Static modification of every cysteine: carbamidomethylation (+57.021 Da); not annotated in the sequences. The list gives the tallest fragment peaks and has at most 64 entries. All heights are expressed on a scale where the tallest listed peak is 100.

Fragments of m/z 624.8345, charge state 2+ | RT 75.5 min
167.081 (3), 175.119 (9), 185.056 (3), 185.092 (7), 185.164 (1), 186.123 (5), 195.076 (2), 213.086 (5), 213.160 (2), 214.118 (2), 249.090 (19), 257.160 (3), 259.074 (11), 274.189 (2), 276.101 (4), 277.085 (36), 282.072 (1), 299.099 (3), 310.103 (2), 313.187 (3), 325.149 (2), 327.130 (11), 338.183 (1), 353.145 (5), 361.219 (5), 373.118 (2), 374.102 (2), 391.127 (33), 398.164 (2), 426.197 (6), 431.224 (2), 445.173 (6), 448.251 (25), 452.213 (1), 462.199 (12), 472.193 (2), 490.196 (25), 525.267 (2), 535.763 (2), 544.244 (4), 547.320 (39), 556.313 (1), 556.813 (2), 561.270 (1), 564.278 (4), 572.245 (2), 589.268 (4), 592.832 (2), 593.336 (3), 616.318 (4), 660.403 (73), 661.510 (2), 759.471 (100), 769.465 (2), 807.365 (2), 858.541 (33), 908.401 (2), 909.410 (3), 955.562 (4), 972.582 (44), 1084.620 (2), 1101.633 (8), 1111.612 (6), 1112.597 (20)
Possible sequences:
  M[Oxidation]ENVVIVSSVR (confidence 99%)
PTMs: oxidation on M1; Elemental formula: C52H93N15O18S; Mass error: +0.1 ppm; Explained intensity: 84%; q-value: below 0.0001
Peak identities: y1+ = 175.119, VI-CO internal = 185.164, NV-CO internal = 186.123, b2-CH4SO+ = 213.086, VI internal = 213.160, NV internal = 214.118, a2+ = 249.090, y2-NH3+ = 257.160, b2-H2O+ = 259.074, y2+ = 274.189, b2+ = 277.085, NVV internal = 313.187, b3-CH4SO+ = 327.130, y3+ = 361.219, b3-H2O+ = 373.118, b3-NH3+ = 374.102, b3+ = 391.127, b4-CH4SO+ = 426.197, y4-NH3+ = 431.224, y4+ = 448.251, a4+ = 462.199, b4+ = 490.196, b5-CH4SO+ = 525.267, y5+ = 547.320, a5+ = 561.270, b5+ = 589.268, p-CH4SO++ = 592.832, p-NH3++ = 616.318, y6+ = 660.403, y7+ = 759.471, y8+ = 858.541, y9-NH3+ = 955.562, y9+ = 972.582, y10+ = 1101.633

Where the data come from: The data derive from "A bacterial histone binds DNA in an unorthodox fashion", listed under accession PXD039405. Sample conditions: organism: Bdellovibrio bacteriovorus; material: cells; extract: whole cell extract; method: Q Exactive, HCD, 120 min gradient. Proteolytic enzyme: trypsin. Fragmentation mode: HCD.